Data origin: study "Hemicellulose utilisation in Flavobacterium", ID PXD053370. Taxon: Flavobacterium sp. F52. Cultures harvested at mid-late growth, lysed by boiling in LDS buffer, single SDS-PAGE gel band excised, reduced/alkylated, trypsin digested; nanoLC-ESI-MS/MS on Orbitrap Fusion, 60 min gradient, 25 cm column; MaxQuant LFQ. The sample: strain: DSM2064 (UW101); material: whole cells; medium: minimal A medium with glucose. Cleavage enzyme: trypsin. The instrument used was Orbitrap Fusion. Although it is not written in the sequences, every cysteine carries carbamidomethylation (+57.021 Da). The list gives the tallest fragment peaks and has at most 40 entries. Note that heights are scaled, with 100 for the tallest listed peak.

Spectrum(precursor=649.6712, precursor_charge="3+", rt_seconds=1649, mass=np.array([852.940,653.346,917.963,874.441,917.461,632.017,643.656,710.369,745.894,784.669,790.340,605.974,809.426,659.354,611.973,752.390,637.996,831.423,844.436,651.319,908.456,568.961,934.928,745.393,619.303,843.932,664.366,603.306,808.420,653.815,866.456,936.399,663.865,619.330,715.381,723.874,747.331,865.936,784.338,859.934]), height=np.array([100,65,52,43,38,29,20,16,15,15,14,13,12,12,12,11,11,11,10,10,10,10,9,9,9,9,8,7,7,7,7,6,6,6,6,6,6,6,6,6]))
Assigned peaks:
y5+: 619.330
y11++: 663.865
y12++ +Y: 745.393
y13++ +Q: 809.426
y14++ +S: 852.940
y14+++: 568.961
y15++ +E: 917.461
y15+++: 611.973
y6-NH3+: 715.381
y14-H2O++: 843.932
y14-NH3++: 844.436
y15-H2O++: 908.456
y11++ M+1: 664.366
y12++ M+1: 745.894
y15++ M+1: 917.963
Peptide: IESQYHSIEKLEEITK
Posterior probability: 90%
Mods: none | Formula: C86H139N21O30 | Mass error: -4.1 ppm | Explained intensity: 46% | Bond coverage: 6 of 15 | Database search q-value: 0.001 | Stretches of unproven order: H6-L11, E12-K16